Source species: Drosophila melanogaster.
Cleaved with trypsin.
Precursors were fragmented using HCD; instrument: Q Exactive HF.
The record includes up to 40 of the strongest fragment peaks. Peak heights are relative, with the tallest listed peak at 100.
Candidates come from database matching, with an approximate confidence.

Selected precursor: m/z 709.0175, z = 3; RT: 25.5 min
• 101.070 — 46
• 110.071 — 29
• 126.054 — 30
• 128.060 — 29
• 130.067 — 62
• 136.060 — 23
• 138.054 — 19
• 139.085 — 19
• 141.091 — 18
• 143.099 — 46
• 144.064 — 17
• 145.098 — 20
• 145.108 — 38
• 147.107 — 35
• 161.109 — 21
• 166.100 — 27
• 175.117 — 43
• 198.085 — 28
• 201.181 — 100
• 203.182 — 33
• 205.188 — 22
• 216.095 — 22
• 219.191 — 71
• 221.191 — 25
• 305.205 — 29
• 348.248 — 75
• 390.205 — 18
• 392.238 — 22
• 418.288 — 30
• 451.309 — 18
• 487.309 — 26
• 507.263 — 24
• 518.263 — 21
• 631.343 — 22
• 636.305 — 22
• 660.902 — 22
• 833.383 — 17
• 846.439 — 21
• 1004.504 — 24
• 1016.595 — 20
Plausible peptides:
1. (+304.21)-SN(+0.98)EQSAAQSASQIQSQR | 99%
PTMs: an iTRAQ 8-plex tag on the N-terminus and deamidation on N2 | Elemental formula: C77[13C]7H141N28[15N]O35 | Error: -2.0 ppm | Explained intensity: 23% | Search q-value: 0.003 | Protein: Accessory gland protein Acp36DE (Acp36DE, Q9V3R1) | Location: 272-288 | Organism: Drosophila melanogaster | Residues whose order the peaks leave open: Q4-Q8, S9-A10, S11-Q12, S15-Q16
Fragment assignments: 101.070 is imm Q, 175.117 is y1, 390.205 is y3, 392.238 is b1, 507.263 is b2, 518.263 is y4, 631.343 is y5, 636.305 is b3, 833.383 is b5-H2O, 846.439 is y7, 1004.504 is y9